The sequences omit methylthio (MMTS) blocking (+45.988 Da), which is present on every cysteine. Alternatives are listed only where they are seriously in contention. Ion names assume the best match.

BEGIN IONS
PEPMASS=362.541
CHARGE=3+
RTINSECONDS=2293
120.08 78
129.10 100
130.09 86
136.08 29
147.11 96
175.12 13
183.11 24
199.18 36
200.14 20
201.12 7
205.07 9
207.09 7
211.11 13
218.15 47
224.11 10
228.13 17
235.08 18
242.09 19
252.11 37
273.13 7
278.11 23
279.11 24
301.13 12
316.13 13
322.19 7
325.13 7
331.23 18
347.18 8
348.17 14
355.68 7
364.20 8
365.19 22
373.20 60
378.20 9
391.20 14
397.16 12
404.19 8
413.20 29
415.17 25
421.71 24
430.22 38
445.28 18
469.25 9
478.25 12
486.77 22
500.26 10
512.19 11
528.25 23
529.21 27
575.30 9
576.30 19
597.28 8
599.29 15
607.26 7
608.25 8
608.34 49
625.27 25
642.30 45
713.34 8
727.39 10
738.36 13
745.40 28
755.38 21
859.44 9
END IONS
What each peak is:
147.11  y1
218.15  y2
331.23  y3
445.28  y4
608.34  y5
745.40  y6
373.20  y6^2+
859.44  y7
430.22  y7^2+
486.77  y8^2+
755.38  b6
378.20  b6^2+
129.10  y1-18
130.09  y1-17
200.14  y2-18
201.12  y2-17
421.71  y7-17^2+
478.25  y8-17^2+
738.36  b6-17
199.18  a2
727.39  a6
224.11  NH-28 internal
228.13  LN internal
252.11  NH internal
273.13  HY-28 internal
278.11  YN internal
301.13  HY internal
365.19  LNH internal
391.20  YNL internal
415.17  NHY internal
528.25  LNHY internal
529.21  NHYN internal
136.08  imm. Y
Best candidate: ILNHYNLAK - 99%
Chemical formula: C50H80N14O13 | Monoisotopic mass: 1084.6029 Da | Share of listed intensity explained: 66% | Observed mass: 1084.601 Da | Residues whose order the peaks leave open: none

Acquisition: The origin of the sample is Marchantia polymorpha. The proteins were cleaved with trypsin. These are HCD spectra acquired on Orbitrap Exploris 480.